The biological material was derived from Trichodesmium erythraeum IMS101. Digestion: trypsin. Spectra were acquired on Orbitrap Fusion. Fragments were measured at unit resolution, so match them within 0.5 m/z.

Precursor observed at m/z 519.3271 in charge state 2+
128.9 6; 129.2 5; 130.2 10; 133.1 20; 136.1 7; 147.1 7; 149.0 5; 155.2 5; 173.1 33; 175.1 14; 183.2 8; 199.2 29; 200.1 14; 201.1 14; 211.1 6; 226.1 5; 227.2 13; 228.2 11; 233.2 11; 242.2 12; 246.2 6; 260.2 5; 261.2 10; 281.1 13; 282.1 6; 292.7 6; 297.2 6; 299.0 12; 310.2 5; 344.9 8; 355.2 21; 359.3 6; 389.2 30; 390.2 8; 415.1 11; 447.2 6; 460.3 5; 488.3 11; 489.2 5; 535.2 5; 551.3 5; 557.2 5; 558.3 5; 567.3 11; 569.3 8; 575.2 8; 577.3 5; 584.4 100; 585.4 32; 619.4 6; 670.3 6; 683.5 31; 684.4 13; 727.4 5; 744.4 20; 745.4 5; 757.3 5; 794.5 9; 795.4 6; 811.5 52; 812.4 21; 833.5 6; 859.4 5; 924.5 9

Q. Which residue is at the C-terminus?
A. It is arginine (R).

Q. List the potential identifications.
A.
* ILQVPQALR - confident, 99%

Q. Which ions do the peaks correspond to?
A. 175.1 = y1, 199.2 = a2, 227.2 = b2, 292.7 = y5²⁺, 355.2 = b3, 359.3 = y3, 551.3 = b5, 567.3 = y5-NH3, 584.4 = y5, 585.4 = y5 isotope, 683.5 = y6, 684.4 = y6 isotope, 794.5 = y7-NH3, 795.4 = y7-NH3 isotope, 811.5 = y7, 812.4 = y7 isotope, 924.5 = y8